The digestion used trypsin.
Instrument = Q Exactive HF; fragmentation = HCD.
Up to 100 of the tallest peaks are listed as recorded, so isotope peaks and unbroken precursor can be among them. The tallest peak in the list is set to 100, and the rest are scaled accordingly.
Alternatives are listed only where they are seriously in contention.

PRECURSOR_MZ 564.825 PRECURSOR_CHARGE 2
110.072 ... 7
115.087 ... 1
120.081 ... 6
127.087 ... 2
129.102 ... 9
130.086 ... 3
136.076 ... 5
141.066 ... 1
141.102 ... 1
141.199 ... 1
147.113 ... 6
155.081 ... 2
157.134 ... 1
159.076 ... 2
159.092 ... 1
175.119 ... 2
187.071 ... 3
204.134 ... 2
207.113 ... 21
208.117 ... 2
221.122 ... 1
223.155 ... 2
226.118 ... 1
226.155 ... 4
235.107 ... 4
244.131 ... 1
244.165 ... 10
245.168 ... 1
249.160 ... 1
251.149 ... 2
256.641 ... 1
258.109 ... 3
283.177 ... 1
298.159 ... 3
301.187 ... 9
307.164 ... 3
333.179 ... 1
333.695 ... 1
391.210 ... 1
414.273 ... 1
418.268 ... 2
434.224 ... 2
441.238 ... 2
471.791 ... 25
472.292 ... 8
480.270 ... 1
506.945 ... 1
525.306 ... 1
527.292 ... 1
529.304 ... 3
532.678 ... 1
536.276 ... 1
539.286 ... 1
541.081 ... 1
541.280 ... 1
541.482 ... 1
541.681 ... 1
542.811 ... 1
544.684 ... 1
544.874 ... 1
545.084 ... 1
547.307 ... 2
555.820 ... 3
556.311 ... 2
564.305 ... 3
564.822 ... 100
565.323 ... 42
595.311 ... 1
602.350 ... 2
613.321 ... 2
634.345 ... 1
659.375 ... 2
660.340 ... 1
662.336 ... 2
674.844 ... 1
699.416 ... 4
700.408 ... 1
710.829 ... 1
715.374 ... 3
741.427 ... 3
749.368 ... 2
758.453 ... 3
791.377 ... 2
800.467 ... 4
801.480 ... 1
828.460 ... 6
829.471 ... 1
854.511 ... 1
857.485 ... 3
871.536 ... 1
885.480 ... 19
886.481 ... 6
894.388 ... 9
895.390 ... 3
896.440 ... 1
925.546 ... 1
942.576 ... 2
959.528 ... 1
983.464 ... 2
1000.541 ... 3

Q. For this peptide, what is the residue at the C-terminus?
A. Lysine (K)

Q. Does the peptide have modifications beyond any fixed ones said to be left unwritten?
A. Nope.

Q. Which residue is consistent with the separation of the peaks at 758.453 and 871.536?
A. Taking the difference yields 113.083, in agreement with leucine or isoleucine (L/I), residue mass 113.084.

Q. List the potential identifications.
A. ADAIRTSLGPK - confident, 99%

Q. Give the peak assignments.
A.
ion	m/z
parent++	564.822
parent++ iso1	565.323
y(9)++	471.791
b(9)	885.480
y(2)	244.165
y(1)-H2O	129.102
y(3)	301.187
y(9)++ iso1	472.292
b(8)	828.460
y(1)	147.113
b(9) iso1	886.481
a(8)	800.467
y(2)-H2O	226.155
b(3)	258.109
y(10)++	529.304
parent-H2O++	555.820
y(7)-NH3	741.427
y(1)-NH3	130.086
b(7)	715.374
y(7)	758.453
b(2)	187.071
a(9)	857.485
y(6)	602.350
parent-NH3++	556.311
GP internal	155.081
y(9)	942.576
a(2)	159.076
GP-CO internal	127.087
y(8)	871.536
b(5)	527.292
b(8) iso1	829.471
y(4)	414.273
y(9)-NH3	925.546
y(2) iso1	245.168
y(3)-H2O	283.177
y(8)-NH3	854.511

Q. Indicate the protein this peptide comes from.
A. T-complex protein 1 subunit delta (Cct4, P80315), residues 45 to 55.

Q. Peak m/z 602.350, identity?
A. The peak at m/z 602.350 belongs to y(6), i.e. the last 6 residues (TSLGPK), charge 1+.

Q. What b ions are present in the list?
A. b2, b3, b5, b7, b8 and b9.